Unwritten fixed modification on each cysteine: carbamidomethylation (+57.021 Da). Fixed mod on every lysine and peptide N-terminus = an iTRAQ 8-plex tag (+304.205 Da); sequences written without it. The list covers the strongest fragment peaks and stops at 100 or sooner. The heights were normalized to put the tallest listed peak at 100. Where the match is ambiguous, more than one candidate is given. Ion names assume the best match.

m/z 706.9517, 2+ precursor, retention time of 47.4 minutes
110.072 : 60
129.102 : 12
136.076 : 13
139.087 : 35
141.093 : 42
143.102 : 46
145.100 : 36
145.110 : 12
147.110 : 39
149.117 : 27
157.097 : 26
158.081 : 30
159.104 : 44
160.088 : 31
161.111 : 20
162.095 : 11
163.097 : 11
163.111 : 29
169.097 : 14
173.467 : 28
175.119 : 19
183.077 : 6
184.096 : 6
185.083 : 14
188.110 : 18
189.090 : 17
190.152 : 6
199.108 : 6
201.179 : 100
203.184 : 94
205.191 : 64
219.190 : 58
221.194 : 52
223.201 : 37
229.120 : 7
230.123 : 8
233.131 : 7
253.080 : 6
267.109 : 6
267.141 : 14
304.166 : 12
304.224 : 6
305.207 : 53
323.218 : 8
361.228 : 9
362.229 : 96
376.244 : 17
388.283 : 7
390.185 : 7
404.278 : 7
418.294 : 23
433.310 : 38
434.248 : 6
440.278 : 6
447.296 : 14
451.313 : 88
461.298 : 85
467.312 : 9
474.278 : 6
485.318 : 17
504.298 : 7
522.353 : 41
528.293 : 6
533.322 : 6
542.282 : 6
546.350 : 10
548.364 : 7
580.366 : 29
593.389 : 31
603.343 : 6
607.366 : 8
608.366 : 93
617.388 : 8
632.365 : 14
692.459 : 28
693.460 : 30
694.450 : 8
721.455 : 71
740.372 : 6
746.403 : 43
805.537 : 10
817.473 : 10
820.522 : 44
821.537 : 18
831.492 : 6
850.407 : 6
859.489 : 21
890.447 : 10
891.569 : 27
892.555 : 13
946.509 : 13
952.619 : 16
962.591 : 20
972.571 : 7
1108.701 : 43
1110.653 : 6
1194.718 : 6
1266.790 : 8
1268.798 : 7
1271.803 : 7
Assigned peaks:
y1 +K	451.313
y2 +A	522.353
y3 +A	593.389
y4 +V	692.459
y5 +I	805.537
y6 +F	952.619
b1 +G	362.229
b2 +V	461.298
b3 +F	608.366
b4 +I	721.455
b5 +V	820.522
b6 +A	891.569
b7 +A	962.591
a2	433.310
a3	580.366
a4	693.460
Candidates, best first:
- GVFIVAAK: 99%
Mods: only the fixed ones | Elemental formula: C53[13C]14H113N15[15N]2O15 | Theoretical neutral mass: 1411.9012 Da | Matched intensity: 31% | Cleavages seen: 7 of 7 | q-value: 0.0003

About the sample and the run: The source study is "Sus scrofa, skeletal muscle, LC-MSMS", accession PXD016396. The biological source of the sample is Sus scrofa domesticus. Conditions of this sample: run type: fraction series; strain: Duroc x Landrace x Large White crossbred; material: longissimus dorsi skeletal muscle; multiplexed diets: control (1.31% lysine), lysine deficiency (0.83% lysine), lysine rescue, pooled reference; fraction: 8. Enzymatic digestion was performed using trypsin. Tandem mass spectra were obtained on Orbitrap Fusion by means of HCD fragmentation.